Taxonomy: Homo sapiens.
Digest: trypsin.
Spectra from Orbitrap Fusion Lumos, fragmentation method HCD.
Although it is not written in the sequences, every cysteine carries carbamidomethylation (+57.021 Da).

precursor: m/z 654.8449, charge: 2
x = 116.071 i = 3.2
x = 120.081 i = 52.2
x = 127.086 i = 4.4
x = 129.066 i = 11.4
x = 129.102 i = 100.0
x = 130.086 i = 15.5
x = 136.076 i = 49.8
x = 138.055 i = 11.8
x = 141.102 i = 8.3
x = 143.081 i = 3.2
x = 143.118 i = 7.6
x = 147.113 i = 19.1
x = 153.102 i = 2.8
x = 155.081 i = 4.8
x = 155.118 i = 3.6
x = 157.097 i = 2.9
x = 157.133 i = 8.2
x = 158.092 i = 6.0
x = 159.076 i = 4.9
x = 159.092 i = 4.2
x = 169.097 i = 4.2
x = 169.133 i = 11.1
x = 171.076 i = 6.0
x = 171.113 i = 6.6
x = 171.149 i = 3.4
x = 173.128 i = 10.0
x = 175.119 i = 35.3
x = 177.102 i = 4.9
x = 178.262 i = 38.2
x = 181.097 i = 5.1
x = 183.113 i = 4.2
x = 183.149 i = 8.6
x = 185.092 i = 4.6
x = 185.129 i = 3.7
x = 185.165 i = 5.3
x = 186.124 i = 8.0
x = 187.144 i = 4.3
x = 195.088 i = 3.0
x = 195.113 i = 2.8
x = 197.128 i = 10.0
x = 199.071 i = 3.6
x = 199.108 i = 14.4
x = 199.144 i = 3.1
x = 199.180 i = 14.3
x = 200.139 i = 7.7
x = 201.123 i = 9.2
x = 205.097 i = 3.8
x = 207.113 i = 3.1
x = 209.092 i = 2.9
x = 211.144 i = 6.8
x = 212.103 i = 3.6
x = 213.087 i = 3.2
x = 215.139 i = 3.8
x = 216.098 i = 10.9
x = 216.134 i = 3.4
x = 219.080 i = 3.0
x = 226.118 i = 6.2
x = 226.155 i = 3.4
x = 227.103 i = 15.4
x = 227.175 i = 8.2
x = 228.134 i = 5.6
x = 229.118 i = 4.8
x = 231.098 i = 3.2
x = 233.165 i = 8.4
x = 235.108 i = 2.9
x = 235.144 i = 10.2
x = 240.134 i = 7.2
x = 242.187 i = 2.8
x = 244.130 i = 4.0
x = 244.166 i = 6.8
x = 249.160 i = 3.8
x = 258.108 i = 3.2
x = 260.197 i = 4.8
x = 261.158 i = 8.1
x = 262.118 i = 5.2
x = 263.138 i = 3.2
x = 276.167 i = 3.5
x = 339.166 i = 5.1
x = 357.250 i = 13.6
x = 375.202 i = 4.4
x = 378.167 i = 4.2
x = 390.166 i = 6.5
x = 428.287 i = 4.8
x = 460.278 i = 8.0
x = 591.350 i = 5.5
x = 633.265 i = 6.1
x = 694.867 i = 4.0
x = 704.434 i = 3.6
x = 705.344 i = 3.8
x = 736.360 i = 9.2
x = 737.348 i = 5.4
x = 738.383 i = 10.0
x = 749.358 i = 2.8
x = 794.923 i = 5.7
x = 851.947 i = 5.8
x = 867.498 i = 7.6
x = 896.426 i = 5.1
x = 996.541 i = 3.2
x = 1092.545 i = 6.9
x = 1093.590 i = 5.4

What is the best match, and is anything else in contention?
TNPEYIYAPLK
ID confidence: 0.99
Lower-ranked matches: n/a

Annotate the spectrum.
147.113  y1
260.197  y2
357.250  y3
428.287  y4
591.350  y5
704.434  y6
867.498  y7
996.541  y8
1093.590  y9
216.098  b2
129.102  y1-H2O
130.086  y1-NH3
242.187  y2-H2O
199.071  b2-NH3
136.076  imm. Y

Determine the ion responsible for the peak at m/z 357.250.
Ion y3 is the peak at m/z 357.250: the last 3 residues (PLK), charge 1+.

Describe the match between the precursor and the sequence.
The m/z calculates to 654.8454, so the error is -0.7 ppm.

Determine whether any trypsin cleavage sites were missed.
None were missed.